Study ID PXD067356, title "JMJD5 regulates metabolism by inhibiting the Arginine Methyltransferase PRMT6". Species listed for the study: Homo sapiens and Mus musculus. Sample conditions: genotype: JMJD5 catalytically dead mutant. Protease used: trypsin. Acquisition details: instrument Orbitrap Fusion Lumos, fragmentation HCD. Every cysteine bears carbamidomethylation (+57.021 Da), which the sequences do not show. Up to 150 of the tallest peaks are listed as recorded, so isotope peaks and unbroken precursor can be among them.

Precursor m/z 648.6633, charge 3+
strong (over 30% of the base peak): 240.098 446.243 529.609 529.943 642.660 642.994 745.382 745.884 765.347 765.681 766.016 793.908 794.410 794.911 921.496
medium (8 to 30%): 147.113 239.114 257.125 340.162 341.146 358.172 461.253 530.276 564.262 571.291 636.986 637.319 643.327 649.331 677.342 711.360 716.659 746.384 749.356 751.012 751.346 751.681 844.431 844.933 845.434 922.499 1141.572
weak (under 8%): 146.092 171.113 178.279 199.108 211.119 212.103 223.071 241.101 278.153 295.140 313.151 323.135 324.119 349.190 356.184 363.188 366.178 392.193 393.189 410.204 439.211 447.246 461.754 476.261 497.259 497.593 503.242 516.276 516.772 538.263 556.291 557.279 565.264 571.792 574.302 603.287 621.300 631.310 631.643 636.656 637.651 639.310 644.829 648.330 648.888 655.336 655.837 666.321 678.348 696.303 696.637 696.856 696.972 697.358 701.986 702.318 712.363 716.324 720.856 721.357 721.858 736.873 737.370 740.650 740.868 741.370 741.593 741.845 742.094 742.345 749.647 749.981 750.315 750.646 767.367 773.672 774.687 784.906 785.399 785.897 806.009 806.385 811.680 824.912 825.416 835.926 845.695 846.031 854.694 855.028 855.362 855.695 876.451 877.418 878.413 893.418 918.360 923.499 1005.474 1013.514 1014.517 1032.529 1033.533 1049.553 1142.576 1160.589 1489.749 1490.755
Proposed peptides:
1. QQTPPSQQQPLHQPAMK, almost certain, 99%
Modified residues: none | Elemental formula: C83H134N26O26S | Monoisotopic mass: 1942.9683 Da | Precursor error: -0.1 ppm | Explained intensity: 63% | Backbone bonds with an ion: 14 of 16 | From protein: Trinucleotide repeat-containing gene 6A protein (TNRC6A, Q8NDV7) | Location: 1468-1484
Annotated peaks:
794.41: y14(2+) 13C
793.91: y14(2+)
642.99: p-NH3(3+)
529.94: y14(3+) 13C
529.61: y14(3+)
921.50: y8
745.88: y13(2+) 13C
745.38: y13(2+)
642.66: p-H2O(3+)
240.10: b2-NH3
794.91: y14(2+) 13C2
446.24: y4
643.33: p-NH3(3+) 13C
844.93: y15(2+) 13C
922.50: y8 13C
844.43: y15(2+)
530.28: y14(3+) 13C2
257.13: b2
341.15: b3-NH3
340.16: b3-H2O
711.36: y6
239.11: b2-H2O
358.17: b3
461.25: y8(2+)
746.38: y13(2+) 13C2
845.43: y15(2+) 13C2
147.11: y1
749.36: b7-H2O
666.32: internal-PPSQQQ
278.15: y2
696.86: y12(2+)
785.40: y14-NH3(2+)
447.25: y4 13C
697.36: y12(2+) 13C
461.75: y8(2+) 13C
877.42: b8-H2O
1032.53: y9-NH3
574.30: y5
295.14: internal-PSQ-H2O
476.26: internal-QPLH
171.11: internal-TP-CO
538.26: internal-PPSQQ
1005.47: b9-H2O
557.28: y5-NH3
1490.76: y13 13C
736.87: y13-NH3(2+)
741.37: b13-H2O(2+) 13C
712.36: y6 13C
621.30: b6-H2O
1489.75: y13
785.90: y14-NH3(2+) 13C
923.50: y8 13C2
516.77: y9-NH3(2+)
644.83: y11-NH3(2+)
767.37: b7
1049.55: y9
835.93: y15-NH3(2+)
740.87: b13-H2O(2+)
824.91: b15-H2O(2+)
356.18: y6(2+)
199.11: internal-TP
737.37: y13-NH3(2+) 13C
784.91: y14-H2O(2+)
1033.53: y9-NH3 13C
313.15: internal-PSQ
825.42: b15-H2O(2+) 13C
639.31: b6
410.20: internal-PPSQ
241.10: b2-NH3 13C
1160.59: y10-NH3
349.19: y3